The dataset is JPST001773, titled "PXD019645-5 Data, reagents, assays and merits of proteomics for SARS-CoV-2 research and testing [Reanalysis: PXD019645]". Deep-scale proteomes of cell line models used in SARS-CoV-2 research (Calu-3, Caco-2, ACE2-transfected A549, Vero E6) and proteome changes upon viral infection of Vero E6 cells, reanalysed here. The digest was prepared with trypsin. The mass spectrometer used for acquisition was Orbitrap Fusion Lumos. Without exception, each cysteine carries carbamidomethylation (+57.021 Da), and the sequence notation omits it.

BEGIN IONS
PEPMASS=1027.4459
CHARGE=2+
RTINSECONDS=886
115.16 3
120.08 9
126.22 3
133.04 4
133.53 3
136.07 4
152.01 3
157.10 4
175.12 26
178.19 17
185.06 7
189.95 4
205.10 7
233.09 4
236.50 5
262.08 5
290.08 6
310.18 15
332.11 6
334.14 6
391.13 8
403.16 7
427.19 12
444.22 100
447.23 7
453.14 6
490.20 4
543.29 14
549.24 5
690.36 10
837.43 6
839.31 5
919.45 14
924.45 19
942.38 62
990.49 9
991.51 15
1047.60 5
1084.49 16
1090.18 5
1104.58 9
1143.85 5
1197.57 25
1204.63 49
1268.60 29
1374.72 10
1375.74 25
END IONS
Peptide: TMTCEYALCSFFVPGDR
Certainty: near certain, 99%
Mods: only the fixed ones
Formula: C89H132N22O28S3
Calculated mass: 2052.8744 Da
Intensity explained: 49%
Backbone bonds with an ion: 10 of 16
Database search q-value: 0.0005
Residues whose order the peaks leave open: T1-M2, C4-Y6, P14-D16
Peaks accounted for:
- 444.22: y4
- 1268.60: y11
- 175.12: y1
- 1197.57: y10
- 924.45: y8
- 1084.49: y9
- 543.29: y5
- 427.19: y4-NH3
- 120.08: immonium F
- 391.13: TCE internal
- 205.10: a2
- 453.14: CEY internal
- 334.14: b3
- 837.43: y7
- 262.08: TC internal
- 839.31: b7-H2O
- 133.04: immonium C(cam)
- 233.09: b2
- 136.07: immonium Y